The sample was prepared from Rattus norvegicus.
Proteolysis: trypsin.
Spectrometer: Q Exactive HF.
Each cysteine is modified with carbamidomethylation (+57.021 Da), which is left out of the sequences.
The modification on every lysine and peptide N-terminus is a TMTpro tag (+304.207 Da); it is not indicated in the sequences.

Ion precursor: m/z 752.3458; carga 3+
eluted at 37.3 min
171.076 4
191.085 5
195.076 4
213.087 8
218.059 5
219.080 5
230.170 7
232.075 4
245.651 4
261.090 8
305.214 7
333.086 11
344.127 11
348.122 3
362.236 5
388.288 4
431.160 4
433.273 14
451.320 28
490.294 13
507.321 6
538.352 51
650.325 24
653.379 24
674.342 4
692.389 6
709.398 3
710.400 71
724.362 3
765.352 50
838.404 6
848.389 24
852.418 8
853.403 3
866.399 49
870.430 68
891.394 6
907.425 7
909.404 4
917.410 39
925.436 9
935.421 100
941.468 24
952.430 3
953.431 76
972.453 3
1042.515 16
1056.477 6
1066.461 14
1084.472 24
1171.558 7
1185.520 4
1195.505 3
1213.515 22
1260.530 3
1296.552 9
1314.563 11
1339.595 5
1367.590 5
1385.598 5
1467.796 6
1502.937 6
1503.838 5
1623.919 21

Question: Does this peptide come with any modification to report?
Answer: None.

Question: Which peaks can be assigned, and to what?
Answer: 451.320 (y1+) | 538.352 (y2+) | 653.379 (y3+) | 710.400 (y4+) | 870.430 (y5+) | 941.468 (y6+) | 1042.515 (y7+) | 1171.558 (y8+) | 362.236 (b1+) | 433.273 (b2+) | 490.294 (b3+) | 650.325 (b4+) | 765.352 (b5+) | 866.399 (b6+) | 953.431 (b7+) | 1084.472 (b8+) | 1213.515 (b9+) | 1314.563 (b10+) | 1385.598 (b11+) | 692.389 (y4-H2O+) | 852.418 (y5-H2O+) | 853.403 (y5-NH3+) | 848.389 (b6-H2O+) | 935.421 (b7-H2O+) | 1066.461 (b8-H2O+) | 1195.505 (b9-H2O+) | 1296.552 (b10-H2O+) | 1367.590 (b11-H2O+) | 838.404 (a6+) | 925.436 (a7+) | 1056.477 (a8+) | 1185.520 (a9+) | 191.085 (SM-CO internal) | 218.059 (GC internal) | 219.080 (SM internal) | 232.075 (AC internal) | 261.090 (ME internal) | 333.086 (GCD internal) | 348.122 (SME internal) | 305.214 (tag ion)

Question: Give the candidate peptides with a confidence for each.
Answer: GAGCDTSMETACGDSK
Match confidence: 0.99

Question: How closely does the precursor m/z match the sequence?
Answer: From the calculated m/z, 752.3460, an error of -0.2 ppm follows.

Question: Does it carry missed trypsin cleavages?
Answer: Count: 0.